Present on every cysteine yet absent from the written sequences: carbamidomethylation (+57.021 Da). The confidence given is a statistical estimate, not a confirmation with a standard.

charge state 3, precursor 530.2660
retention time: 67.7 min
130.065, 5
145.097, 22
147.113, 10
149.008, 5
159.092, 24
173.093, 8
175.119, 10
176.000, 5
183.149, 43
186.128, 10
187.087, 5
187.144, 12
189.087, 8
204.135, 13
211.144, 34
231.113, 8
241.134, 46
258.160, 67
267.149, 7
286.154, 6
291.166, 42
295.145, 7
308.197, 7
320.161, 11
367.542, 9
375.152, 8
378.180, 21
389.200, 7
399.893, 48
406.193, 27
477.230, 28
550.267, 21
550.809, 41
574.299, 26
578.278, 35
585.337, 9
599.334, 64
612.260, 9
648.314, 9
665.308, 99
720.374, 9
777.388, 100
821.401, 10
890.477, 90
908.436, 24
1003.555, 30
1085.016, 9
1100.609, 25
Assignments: 145.097 a2+ | 147.113 y1+ | 173.093 b2+ | 204.135 y2+ | 291.166 y3+ | 320.161 b3+ | 375.152 internal STAD | 406.193 y4+ | 477.230 y5+ | 550.267 b5-H2O+ | 578.278 y6+ | 665.308 y7+ | 821.401 y9+ | 908.436 y10+
ID: TAFFTISGVSTADSGK
Confidence: near certain
Other possibilities: none close
Mods: none | Calculated mass: 1587.7781 Da | Intensity explained: 31% | Cleavages seen: 11 of 15 | Protein match: Myomesin-1 (Myom1, Q62234) | Position in protein: 1610-1625 | Protein's organism: Mus musculus | Measured neutral mass: 1587.776 Da

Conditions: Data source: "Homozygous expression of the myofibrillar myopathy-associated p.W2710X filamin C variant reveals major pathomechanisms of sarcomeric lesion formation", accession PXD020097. The origin of the sample is Mus musculus. Conditions of this sample: material: soleus muscle fiber sarcoplasm, laser-microdissected; extract: tryptic digest. The protein sample was treated with trypsin for digestion. Instrument of acquisition: Q Exactive.